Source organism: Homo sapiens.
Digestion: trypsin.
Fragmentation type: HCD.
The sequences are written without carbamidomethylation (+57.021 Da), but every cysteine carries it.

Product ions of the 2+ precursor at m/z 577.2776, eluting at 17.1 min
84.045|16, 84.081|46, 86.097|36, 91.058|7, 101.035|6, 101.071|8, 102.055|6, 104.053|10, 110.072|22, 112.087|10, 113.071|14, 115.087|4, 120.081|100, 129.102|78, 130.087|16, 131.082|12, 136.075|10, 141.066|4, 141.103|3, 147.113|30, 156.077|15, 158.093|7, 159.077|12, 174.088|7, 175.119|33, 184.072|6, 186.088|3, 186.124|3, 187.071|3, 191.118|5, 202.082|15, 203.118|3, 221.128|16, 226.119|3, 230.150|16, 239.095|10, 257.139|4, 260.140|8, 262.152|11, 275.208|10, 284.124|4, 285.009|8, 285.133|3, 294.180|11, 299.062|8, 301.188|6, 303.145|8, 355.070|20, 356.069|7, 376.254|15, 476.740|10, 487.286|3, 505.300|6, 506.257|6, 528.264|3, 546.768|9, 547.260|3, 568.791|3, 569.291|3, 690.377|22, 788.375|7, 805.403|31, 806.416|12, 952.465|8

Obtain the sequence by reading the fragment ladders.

A neutral mass of 1152.541 Da follows from the precursor at m/z 577.2776 with charge 2+.

Reading from the C-terminal end, the y series starts at water plus a proton (19.018):
y1 147.113: +128.095 = K
y2 275.208: +128.095 = K
y3 376.254: +101.046 = T
y4 505.300: +129.046 = E
y6 690.377: +185.077 = possibly A + N, or G + Q (order not shown)
y7 805.403: +115.026 = D
y8 952.465: +147.062 = F
Mass difference, last y ion to MH+: 201.08 = possibly N + S (order not shown)

Reading the b ions from the N-terminus, with a proton (1.007) as the start:
b1 101.035: +100.028 = G with the terminal +43.01
b2 202.082: +101.047 = T

These steps get as far as (carb)-GTFD(185.077 Da)ETKK, leaving the gaps open.

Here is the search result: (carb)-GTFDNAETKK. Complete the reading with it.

Gap 185.077 -> NA (185.080)
Total: 1152.541 Da calculated, 1152.541 Da from the precursor.

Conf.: very high, 99%
Peak labels: 84.045 E-18 immonium; 84.081 K-17 immonium; 101.035 b1; 102.055 E immonium; 120.081 F immonium; 129.102 y1-18; 130.087 y1-17; 147.113 y1; 174.088 a2; 184.072 b2-18; 202.082 b2; 275.208 y2; 376.254 y3; 476.740 y8^2; 487.286 y4-18; 505.300 y4; 690.377 y6; 788.375 y7-17; 805.403 y7; 952.465 y8